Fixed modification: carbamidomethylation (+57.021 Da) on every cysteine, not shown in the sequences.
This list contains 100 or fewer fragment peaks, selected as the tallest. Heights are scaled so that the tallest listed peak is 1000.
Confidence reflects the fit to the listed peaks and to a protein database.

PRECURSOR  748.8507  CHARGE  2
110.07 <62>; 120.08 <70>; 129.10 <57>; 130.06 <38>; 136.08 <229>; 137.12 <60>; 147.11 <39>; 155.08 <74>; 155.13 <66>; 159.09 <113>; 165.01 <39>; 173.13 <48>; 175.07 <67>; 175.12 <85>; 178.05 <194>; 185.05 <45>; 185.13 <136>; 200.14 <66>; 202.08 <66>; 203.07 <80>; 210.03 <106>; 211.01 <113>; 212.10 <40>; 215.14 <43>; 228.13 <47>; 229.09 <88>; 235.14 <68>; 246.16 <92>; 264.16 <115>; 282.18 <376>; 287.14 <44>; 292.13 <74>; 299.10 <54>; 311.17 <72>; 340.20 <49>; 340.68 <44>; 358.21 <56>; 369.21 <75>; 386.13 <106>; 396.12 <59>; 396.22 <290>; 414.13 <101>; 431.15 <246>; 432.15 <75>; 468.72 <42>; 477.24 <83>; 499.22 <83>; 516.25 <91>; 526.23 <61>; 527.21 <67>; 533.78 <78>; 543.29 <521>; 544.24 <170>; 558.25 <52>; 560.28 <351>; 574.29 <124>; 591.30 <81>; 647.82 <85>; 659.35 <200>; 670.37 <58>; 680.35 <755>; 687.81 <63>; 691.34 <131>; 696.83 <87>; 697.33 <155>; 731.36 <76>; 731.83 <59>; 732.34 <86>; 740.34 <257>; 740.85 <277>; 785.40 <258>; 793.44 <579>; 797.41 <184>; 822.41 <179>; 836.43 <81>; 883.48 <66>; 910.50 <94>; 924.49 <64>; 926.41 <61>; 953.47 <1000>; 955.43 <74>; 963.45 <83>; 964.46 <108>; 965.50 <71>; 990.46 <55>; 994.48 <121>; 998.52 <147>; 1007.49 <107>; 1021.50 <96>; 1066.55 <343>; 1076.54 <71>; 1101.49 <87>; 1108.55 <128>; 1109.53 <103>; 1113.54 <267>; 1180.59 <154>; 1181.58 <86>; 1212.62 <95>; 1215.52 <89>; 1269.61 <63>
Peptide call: DSNNLCLHFNPR(+10)
Confidence in the match: very strong
Modifications: a heavy SILAC label on R12; Explained intensity: 50%; Protein match: Galectin-1 (LGALS1, P09382); Residues: 38-49; Protein's organism: Homo sapiens; Order not shown by the fragments: none
Peak labels:
- immonium H, 110.07
- immonium F, 120.08
- a2, 175.07
- b2-H2O, 185.05
- y1, 185.13
- int. NL-CO, 200.14
- int. SN, 202.08
- b2, 203.07
- int. NP, 212.10
- int. NL, 228.13
- int. NN, 229.09
- y2, 282.18
- b3-H2O, 299.10
- y3, 396.22
- b4-NH3, 414.13
- b4, 431.15
- y7 2+, 477.24
- b5-H2O, 526.23
- b5-NH3, 527.21
- y8 2+, 533.78
- y4, 543.29
- b5, 544.24
- int. CLHF, 558.25
- y10 2+, 647.82
- y5, 680.35
- y11 2+, 691.34
- p-NH3 2+, 740.34
- p-NH3 2+ 13C, 740.85
- y6, 793.44
- y7, 953.47
- y8, 1066.55
- y9, 1180.59
- b10, 1215.52

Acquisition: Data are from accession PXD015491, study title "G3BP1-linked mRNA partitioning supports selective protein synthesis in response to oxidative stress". The sample was prepared from Homo sapiens. Conditions of this sample: strain: PC-3; material: cells; extract: streptavidin pull-down of APEX-biotinylated proteins; silac mix: light empty-vector APEX control and heavy APEX-G3BP1. For digestion, trypsin was used. Fragmentation was carried out by HCD, with Orbitrap Fusion Lumos as the instrument.